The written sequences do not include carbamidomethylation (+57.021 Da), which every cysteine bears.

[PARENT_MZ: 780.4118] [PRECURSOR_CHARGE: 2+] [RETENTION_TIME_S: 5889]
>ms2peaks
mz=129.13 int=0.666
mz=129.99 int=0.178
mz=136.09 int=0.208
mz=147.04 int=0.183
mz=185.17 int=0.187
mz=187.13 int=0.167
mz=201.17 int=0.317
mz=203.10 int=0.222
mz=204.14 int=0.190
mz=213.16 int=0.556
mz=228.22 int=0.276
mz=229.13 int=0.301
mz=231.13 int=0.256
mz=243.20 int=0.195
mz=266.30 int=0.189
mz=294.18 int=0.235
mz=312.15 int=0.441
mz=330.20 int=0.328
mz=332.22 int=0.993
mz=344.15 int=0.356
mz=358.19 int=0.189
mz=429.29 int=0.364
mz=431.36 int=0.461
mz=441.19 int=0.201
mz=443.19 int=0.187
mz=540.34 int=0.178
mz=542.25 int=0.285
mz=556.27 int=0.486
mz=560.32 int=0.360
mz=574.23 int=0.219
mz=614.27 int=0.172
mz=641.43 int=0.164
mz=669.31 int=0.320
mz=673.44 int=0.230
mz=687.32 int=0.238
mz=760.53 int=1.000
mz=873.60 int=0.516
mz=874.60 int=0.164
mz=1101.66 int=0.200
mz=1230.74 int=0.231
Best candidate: ETVEDLLSLEVKGQ
Probability correct: 99%
Also possible: n/a
PTMs: none
Elemental formula: C67H114N16O26
Monoisotopic mass: 1558.8090 Da
Precursor error: +0.0 ppm
Matched intensity: 71%
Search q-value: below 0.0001
Species: Mycolicibacterium smegmatis
Order taken from the database: E1-T2
Fragment ions: 147.04 -> y(1) | 204.14 -> y(2) | 332.22 -> y(3) | 431.36 -> y(4) | 560.32 -> y(5) | 673.44 -> y(6) | 760.53 -> y(7) | 873.60 -> y(8) | 1101.66 -> y(10) | 1230.74 -> y(11) | 231.13 -> b(2) | 330.20 -> b(3) | 574.23 -> b(5) | 687.32 -> b(6) | 129.13 -> y(1)-H2O | 187.13 -> y(2)-NH3 | 213.16 -> b(2)-H2O | 312.15 -> b(3)-H2O | 441.19 -> b(4)-H2O | 556.27 -> b(5)-H2O | 669.31 -> b(6)-H2O | 203.10 -> a(2) | 542.25 -> y(5)-H2O or y(10)-H2O²⁺ | 874.60 -> y(8) M+1

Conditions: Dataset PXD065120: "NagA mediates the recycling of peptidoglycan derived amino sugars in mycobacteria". The sample was taken from Mycolicibacterium smegmatis. Experimental condition: material: whole cells; medium: Middlebrook 7H9; time: mid-exponential phase (OD600 0.8); genotype: wild type. The digest was prepared with trypsin. The peptides were measured on Orbitrap Fusion. Fragments were measured at unit resolution, so match them within 0.5 m/z.